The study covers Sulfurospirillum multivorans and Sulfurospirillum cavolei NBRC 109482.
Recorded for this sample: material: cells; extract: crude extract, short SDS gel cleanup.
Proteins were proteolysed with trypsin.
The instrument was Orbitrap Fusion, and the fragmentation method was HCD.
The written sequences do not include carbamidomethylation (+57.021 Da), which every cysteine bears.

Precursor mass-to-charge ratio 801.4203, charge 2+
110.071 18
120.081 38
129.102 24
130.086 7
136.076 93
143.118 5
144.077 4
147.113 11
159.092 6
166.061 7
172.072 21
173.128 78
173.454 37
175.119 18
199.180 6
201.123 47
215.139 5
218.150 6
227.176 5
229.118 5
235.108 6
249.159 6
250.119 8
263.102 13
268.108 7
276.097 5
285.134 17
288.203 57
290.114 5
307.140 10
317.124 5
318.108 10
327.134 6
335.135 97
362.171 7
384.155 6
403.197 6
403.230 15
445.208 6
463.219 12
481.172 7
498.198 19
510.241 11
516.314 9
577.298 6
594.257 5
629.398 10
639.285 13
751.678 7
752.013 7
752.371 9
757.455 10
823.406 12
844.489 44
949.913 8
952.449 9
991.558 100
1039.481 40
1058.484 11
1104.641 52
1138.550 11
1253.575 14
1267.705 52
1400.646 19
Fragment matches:
- y1, 175.12
- y2, 288.20
- y3, 403.23
- y4, 516.31
- y5, 629.40
- y6, 757.46
- y7, 844.49
- y8, 991.56
- y9, 1104.64
- y10, 1267.71
- b2, 172.07
- b3, 335.14
- b4, 498.20
- b3-H2O, 317.12
- b3-NH3, 318.11
- b4-NH3, 481.17
- b5-NH3, 594.26
- a2, 144.08
- a3, 307.14
- int(LL-CO), 199.18
- int(LL), 227.18
- int(LD), 229.12
- int(FS), 235.11
- int(YY), 327.13
- int(GYY), 384.16
- imm. F, 120.08
- imm. Y, 136.08
Proposed sequence: NGYYIFSQLLDIR
Posterior probability: 99%
Modifications: none
Backbone bonds with an ion: 11 of 12
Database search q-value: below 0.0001
Neutral mass: 1600.826 Da
Apparently also in the isolation window: TVFDVSEAIETMMK, charge 2, m/z 800.89; its peaks: y1 147.11, b2 201.12, b4 463.22, y4 510.24, y5 639.29, y6 752.37, y7 823.41, y8 952.45, y9 1039.48, y10 1138.55, y11 1253.58, y12 1400.65